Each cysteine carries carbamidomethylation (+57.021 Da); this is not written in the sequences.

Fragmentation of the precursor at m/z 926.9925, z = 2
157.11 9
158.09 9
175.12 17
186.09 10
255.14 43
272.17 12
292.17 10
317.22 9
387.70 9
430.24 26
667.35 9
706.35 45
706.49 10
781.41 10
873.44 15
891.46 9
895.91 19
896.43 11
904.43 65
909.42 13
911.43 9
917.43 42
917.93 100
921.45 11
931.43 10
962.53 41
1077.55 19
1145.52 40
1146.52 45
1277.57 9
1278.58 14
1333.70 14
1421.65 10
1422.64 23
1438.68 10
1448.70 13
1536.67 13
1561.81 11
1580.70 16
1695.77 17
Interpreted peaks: 292.17: b2, 317.22: y3, 667.35: y13^2, 781.41: y15^2, 873.44: b8-H2O, 891.46: b8, 962.53: y9, 1077.55: y10, 1333.70: y13, 1561.81: y15
What it could be:
  YKLDAGKDPQSYGIGLK [90%]
Modifications: none; Molecular formula: C84H133N21O26; Precursor mass error: -1.4 ppm; Matched intensity: 18%; Protein: Electron transfer flavoprotein-ubiquinone oxidoreductase (etfD, Q1LP94); Position in protein: 210-226; Taxon: Cupriavidus metallidurans; Neutral mass: 1851.970 Da

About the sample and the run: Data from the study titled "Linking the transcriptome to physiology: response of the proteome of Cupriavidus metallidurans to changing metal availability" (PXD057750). The sample was obtained from Cupriavidus metallidurans CH34. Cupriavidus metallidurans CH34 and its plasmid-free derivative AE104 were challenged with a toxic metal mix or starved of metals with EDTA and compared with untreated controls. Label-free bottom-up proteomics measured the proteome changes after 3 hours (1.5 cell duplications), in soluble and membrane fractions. Sample details: medium: Tris-buffered mineral salt medium with sodium gluconate. The sample was digested using trypsin. Tandem mass spectra were obtained on Orbitrap Exploris 480 by means of HCD fragmentation.